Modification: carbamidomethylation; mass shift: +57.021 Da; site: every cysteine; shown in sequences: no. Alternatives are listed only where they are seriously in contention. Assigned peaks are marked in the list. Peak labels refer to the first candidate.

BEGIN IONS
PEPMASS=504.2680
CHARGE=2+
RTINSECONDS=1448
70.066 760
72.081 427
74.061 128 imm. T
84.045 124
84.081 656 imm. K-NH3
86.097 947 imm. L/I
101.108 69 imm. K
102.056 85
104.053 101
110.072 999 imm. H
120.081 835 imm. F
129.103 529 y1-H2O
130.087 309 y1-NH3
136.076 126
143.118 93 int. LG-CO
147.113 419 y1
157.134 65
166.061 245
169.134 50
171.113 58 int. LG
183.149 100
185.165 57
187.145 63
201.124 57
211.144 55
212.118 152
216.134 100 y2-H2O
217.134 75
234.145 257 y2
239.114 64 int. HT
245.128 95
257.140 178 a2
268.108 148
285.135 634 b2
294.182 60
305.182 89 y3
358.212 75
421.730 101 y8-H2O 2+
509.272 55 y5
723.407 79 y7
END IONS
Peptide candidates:
1) FHTLGFASK (low)
2) FHTIGFASK (low)

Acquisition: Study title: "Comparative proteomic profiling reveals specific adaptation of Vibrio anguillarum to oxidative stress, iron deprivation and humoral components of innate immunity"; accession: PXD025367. Sample details: organism: Vibrio anguillarum. The digesting enzyme was trypsin. Instrument used: Q Exactive. Fragmentation used: HCD.